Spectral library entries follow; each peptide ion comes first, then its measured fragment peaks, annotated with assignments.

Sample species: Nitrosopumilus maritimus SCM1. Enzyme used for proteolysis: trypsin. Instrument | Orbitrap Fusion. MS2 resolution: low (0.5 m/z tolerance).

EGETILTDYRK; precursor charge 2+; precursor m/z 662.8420
- [120.08, 10]
- [129.07, 18]
- [130.10, 9]
- [136.09, 11] [imm Y]
- [147.09, 16] [y1]
- [171.12, 9]
- [175.11, 9]
- [185.15, 12]
- [187.16, 28] [b2]
- [199.13, 10]
- [201.14, 9]
- [213.11, 12]
- [215.19, 17]
- [243.10, 9]
- [246.17, 9]
- [298.11, 14] [b3-H2O]
- [302.10, 11]
- [316.16, 15] [b3]
- [336.13, 9]
- [338.23, 11]
- [381.17, 17]
- [399.20, 34] [b4-H2O]
- [417.24, 17] [b4]
- [429.24, 11]
- [441.28, 10]
- [448.22, 10]
- [466.29, 48] [y3]
- [467.34, 16] [y3 M+1]
- [484.29, 12]
- [485.28, 11]
- [494.22, 10]
- [502.21, 10]
- [512.28, 18] [b5-H2O]
- [513.33, 10]
- [530.33, 9] [b5]
- [563.31, 14] [y4-H2O]
- [569.34, 12]
- [581.32, 14] [y4]
- [598.32, 8] [y10^2]
- [599.32, 8]
- [622.21, 9]
- [628.39, 9]
- [644.39, 14]
- [645.39, 25]
- [646.39, 10]
- [653.41, 9]
- [653.88, 32] [parent-H2O^2]
- [654.36, 35]
- [667.40, 9]
- [682.39, 54] [y5]
- [683.41, 19] [y5 M+1]
- [717.33, 12]
- [725.30, 8]
- [777.33, 12]
- [781.39, 10]
- [795.48, 100] [y6]
- [796.47, 41] [y6 M+1]
- [824.45, 9]
- [876.48, 13]
- [895.44, 9]
- [908.54, 30] [y7]
- [909.49, 11] [y7 M+1]
- [910.45, 10]
- [1009.60, 18] [y8]
Certainty: confident

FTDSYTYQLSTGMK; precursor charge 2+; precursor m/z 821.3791
- [129.16, 16] [y1-H2O]
- [136.15, 30] [imm Y]
- [147.12, 24] [y1]
- [176.13, 26]
- [185.14, 13]
- [186.09, 14]
- [199.12, 14]
- [201.15, 15]
- [203.09, 14]
- [221.12, 33] [a2]
- [226.14, 14]
- [231.11, 13] [b2-H2O]
- [239.13, 100]
- [243.12, 22]
- [249.10, 26] [b2]
- [276.15, 17]
- [311.25, 13]
- [316.14, 14]
- [318.09, 15]
- [346.12, 13] [b3-H2O]
- [366.16, 13]
- [426.28, 15]
- [429.25, 15]
- [436.23, 18] [y4]
- [444.31, 15]
- [447.27, 26]
- [467.25, 17]
- [471.20, 18]
- [500.26, 14]
- [523.34, 31] [y5]
- [539.16, 17]
- [589.30, 14]
- [591.41, 24]
- [636.40, 36] [y6]
- [693.32, 16]
- [758.41, 15]
- [764.44, 19] [y7]
- [785.44, 13]
- [793.46, 14]
- [799.43, 19]
- [803.38, 23]
- [806.35, 24]
- [811.99, 16]
- [812.43, 29] [parent-H2O^2]
- [812.88, 27]
- [863.46, 40]
- [927.52, 52] [y8]
- [928.49, 20] [y8 M+1]
- [968.50, 14]
- [976.60, 17]
- [1028.54, 81] [y9]
- [1029.56, 36] [y9 M+1]
- [1065.64, 23]
- [1066.62, 36]
- [1070.42, 14]
- [1113.26, 25]
- [1172.69, 39]
- [1173.72, 30]
- [1191.61, 41] [y10]
- [1192.64, 17] [y10 M+1]
- [1278.68, 27] [y11]
- [1279.64, 21] [y11 M+1]
- [1393.72, 37] [y12]
- [1394.73, 16] [y12 M+1]
Certainty: confident

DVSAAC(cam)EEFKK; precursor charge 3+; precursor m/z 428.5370
- [120.14, 14] [imm F]
- [127.12, 9]
- [129.19, 36] [y1-H2O]
- [130.16, 11]
- [131.13, 49]
- [136.16, 15]
- [142.09, 11]
- [147.15, 20] [y1]
- [159.11, 30]
- [169.15, 8]
- [173.15, 7]
- [175.15, 10]
- [185.16, 10]
- [186.19, 7]
- [187.18, 100] [a2]
- [188.18, 8]
- [201.14, 6]
- [215.10, 13] [b2]
- [218.21, 6]
- [226.22, 8]
- [244.23, 43]
- [245.16, 6]
- [247.20, 7]
- [249.13, 8]
- [275.26, 7] [y2]
- [276.24, 7] [y4^2]
- [307.21, 9]
- [338.26, 11]
- [379.30, 6]
- [406.23, 8]
- [407.28, 19]
- [408.29, 5]
- [419.17, 9]
- [420.71, 9] [y6^2]
- [421.21, 7]
- [422.32, 9] [y3]
- [433.32, 6]
- [446.33, 6]
- [451.30, 11]
- [456.24, 10] [y7^2]
- [456.77, 8]
- [506.33, 8]
- [535.29, 12] [y9^2]
- [535.81, 7]
- [551.36, 7] [y4]
- [553.34, 6]
- [554.35, 6]
- [561.31, 7]
- [582.35, 7]
- [583.35, 6]
- [619.37, 7]
- [641.33, 7]
- [642.37, 8]
- [654.36, 8]
- [665.41, 9]
- [680.40, 14] [y5]
- [696.39, 14]
- [697.40, 16]
- [747.47, 6]
- [755.43, 8]
- [840.41, 18] [y6]
- [841.43, 10] [y6 M+1]
- [911.47, 21] [y7]
- [912.46, 14] [y7 M+1]
Certainty: confident

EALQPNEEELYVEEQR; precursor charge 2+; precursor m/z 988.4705
- [173.06, 5] [a2]
- [175.12, 5] [y1]
- [201.08, 12] [b2]
- [239.05, 3]
- [242.20, 12]
- [296.22, 7] [b3-H2O]
- [313.18, 5]
- [314.22, 8] [b3]
- [315.16, 3]
- [331.32, 5]
- [332.19, 3]
- [341.16, 8]
- [371.18, 3]
- [424.28, 3] [b4-H2O]
- [432.23, 3] [y3]
- [442.23, 6] [b4]
- [452.19, 3]
- [470.29, 3]
- [475.23, 4]
- [541.24, 3]
- [545.24, 3]
- [561.32, 7] [y4]
- [597.31, 3]
- [599.31, 3]
- [602.23, 3]
- [660.37, 12] [y5]
- [715.56, 3]
- [759.41, 4]
- [767.89, 7] [y12^2]
- [768.34, 6]
- [785.40, 3]
- [822.93, 13] [y13-H2O^2]
- [823.42, 16] [y6]
- [824.33, 3] [y6 M+1]
- [840.35, 5]
- [873.43, 3]
- [934.43, 9]
- [935.28, 3]
- [936.47, 7] [y7]
- [937.57, 4] [y7 M+1]
- [947.32, 3]
- [951.25, 4]
- [956.51, 100]
- [957.02, 55]
- [957.41, 11]
- [970.51, 4]
- [979.52, 4] [parent-H2O^2]
- [980.00, 3]
- [1065.54, 8] [y8]
- [1066.57, 4] [y8 M+1]
- [1072.61, 4]
- [1122.16, 3]
- [1163.55, 3]
- [1180.57, 4]
- [1194.68, 6] [y9]
- [1195.58, 4] [y9 M+1]
- [1218.57, 4]
- [1306.66, 4] [y10-NH3]
- [1310.61, 4]
- [1323.72, 5] [y10]
- [1345.65, 4]
- [1517.80, 4]
- [1534.81, 60] [y12]
- [1535.74, 34] [y12 M+1]
Certainty: confident

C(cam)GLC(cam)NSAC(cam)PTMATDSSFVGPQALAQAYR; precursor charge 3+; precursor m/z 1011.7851
- [175.12, 5] [y1]
- [304.20, 4]
- [331.21, 6] [b3]
- [338.20, 8] [y2]
- [354.24, 3]
- [409.29, 8] [y3]
- [491.27, 4] [b4]
- [502.31, 4]
- [509.30, 15] [y9^2]
- [509.82, 8]
- [537.35, 10] [y4]
- [537.86, 4] [y10^2]
- [538.35, 7]
- [552.22, 4]
- [561.29, 5]
- [587.41, 3]
- [608.39, 16] [y5]
- [609.34, 6] [y5 M+1]
- [617.34, 7]
- [617.81, 7]
- [618.32, 5]
- [662.36, 7]
- [704.39, 4]
- [712.81, 4]
- [713.31, 3]
- [721.51, 14] [y6]
- [722.45, 6] [y6 M+1]
- [745.35, 4] [b7-H2O]
- [746.34, 7] [b7-NH3]
- [755.39, 6]
- [763.32, 8] [b7]
- [773.35, 4]
- [792.52, 14] [y7]
- [793.55, 5] [y7 M+1]
- [848.37, 4] [b16-H2O^2]
- [895.39, 3] [a8]
- [905.42, 5] [b8-H2O]
- [906.36, 14] [b8-NH3]
- [907.33, 5] [b8-NH3 M+1]
- [920.52, 6] [y8]
- [923.37, 27] [b8]
- [924.36, 10] [b8 M+1]
- [1017.62, 44] [y9]
- [1018.64, 18] [y9 M+1]
- [1019.62, 5]
- [1074.65, 100] [y10]
- [1075.62, 50] [y10 M+1]
- [1076.62, 12]
- [1103.49, 4] [b10-H2O]
- [1121.47, 6] [b10]
- [1173.72, 36] [y11]
- [1174.69, 16] [y11 M+1]
- [1175.65, 5]
- [1234.49, 3] [b11-H2O]
- [1252.52, 9] [b11]
- [1253.54, 4] [b11 M+1]
- [1320.77, 12] [y12]
- [1321.82, 6] [y12 M+1]
- [1323.56, 10] [b12]
- [1324.58, 3] [b12 M+1]
- [1407.73, 4] [y13]
- [1408.73, 5] [y26^2]
- [1494.75, 4] [y14]
- [1609.84, 3] [y15]
Certainty: confident

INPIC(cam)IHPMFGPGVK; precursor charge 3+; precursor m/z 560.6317
- [136.06, 27]
- [141.05, 13]
- [147.12, 23] [y1]
- [169.09, 14]
- [173.12, 74]
- [174.12, 15]
- [175.12, 28]
- [183.19, 49]
- [197.10, 12]
- [200.18, 17] [a2]
- [201.13, 33] [y4^2]
- [211.14, 29] [b2-NH3]
- [228.16, 38] [b2]
- [229.13, 19]
- [263.17, 11]
- [283.21, 10]
- [371.22, 37]
- [400.32, 11] [y4]
- [411.22, 16]
- [416.75, 14] [y8^2]
- [417.28, 12]
- [456.24, 16]
- [457.29, 13] [y5]
- [482.26, 11]
- [484.36, 15]
- [484.97, 34]
- [485.31, 58] [y9^2]
- [485.70, 21]
- [511.73, 18]
- [512.18, 17]
- [552.31, 12]
- [593.40, 17]
- [594.42, 11]
- [604.32, 26] [y6]
- [612.80, 21] [b10^2 or y11-H2O^2]
- [613.32, 27]
- [621.34, 27]
- [621.82, 37] [y11^2]
- [622.38, 50]
- [622.86, 11]
- [630.36, 40]
- [631.39, 27]
- [678.42, 21] [y12^2]
- [678.92, 10]
- [685.76, 11]
- [694.36, 33] [b6-NH3]
- [694.79, 22]
- [726.92, 96] [y13^2]
- [727.44, 90]
- [727.93, 26]
- [738.40, 10]
- [741.31, 10]
- [742.54, 19]
- [743.47, 17]
- [824.37, 12]
- [832.52, 100] [y8]
- [833.20, 18]
- [833.54, 25]
- [969.53, 29] [y9]
- [970.57, 17] [y9 M+1]
- [987.53, 11]
- [1082.64, 14] [y10]
- [1242.69, 16] [y11]
- [1243.66, 16] [y11 M+1]
Certainty: confident